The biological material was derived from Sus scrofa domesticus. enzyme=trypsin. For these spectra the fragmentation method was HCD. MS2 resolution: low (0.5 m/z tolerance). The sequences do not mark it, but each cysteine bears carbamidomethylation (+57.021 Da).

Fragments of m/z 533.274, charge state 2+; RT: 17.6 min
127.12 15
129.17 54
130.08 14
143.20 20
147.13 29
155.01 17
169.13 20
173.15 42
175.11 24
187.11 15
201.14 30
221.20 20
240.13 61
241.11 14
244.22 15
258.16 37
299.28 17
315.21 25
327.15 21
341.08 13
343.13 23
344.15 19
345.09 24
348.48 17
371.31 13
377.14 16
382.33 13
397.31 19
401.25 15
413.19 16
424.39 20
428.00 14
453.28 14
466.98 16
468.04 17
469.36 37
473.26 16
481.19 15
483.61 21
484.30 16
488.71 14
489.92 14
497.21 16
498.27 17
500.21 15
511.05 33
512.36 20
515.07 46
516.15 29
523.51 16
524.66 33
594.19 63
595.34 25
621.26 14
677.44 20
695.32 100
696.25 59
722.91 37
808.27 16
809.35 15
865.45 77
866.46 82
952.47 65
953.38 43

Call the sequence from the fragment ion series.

Converting the precursor at m/z 533.274 (2+) to neutral mass gives 1064.533 Da.

y series, read from the C-terminus, beginning at water plus a proton (19.018):
y1 175.11: +156.09 = R
y3 377.14: +202.03 = perhaps A + M, or D + S, or T + T (order unknown)
y5 594.19: +217.05 = perhaps C(+57.02) + G (order unknown)
y6 695.32: +101.13 = T
y7 808.27: +112.95 = L/I
y8 865.45: +57.18 = G
y9 952.47: +87.02 = S
Remaining mass between the last y ion and MH+: 113.07 = L/I

b fragments, read from the N-terminus, starting with one proton (1.007):
b2 201.14: +200.13 = perhaps A + E, or L/I + S, or T + V (order unknown)
b3 258.16: +57.02 = G
b4 371.31: +113.15 = L/I

Combined: LSGLT[217.05][202.03]R. These steps give only the mass of each gap. Any L could be I.

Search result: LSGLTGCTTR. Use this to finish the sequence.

GC[Carbamidomethyl] weighs 217.052, for the gap of 217.05.
TT weighs 202.095, for the gap of 202.03.
Calculated mass 1064.528 Da; observed 1064.533 Da.

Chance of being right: 0.99
Identified fragments:
- 173.15: a2
- 175.11: y1
- 201.14: b2
- 240.13: b3-H2O
- 258.16: b3
- 371.31: b4
- 377.14: y3
- 524.66: prec-H2O++
- 594.19: y5
- 595.34: y5 13C
- 695.32: y6
- 696.25: y6 13C
- 808.27: y7
- 865.45: y8
- 952.47: y9
- 953.38: y9 13C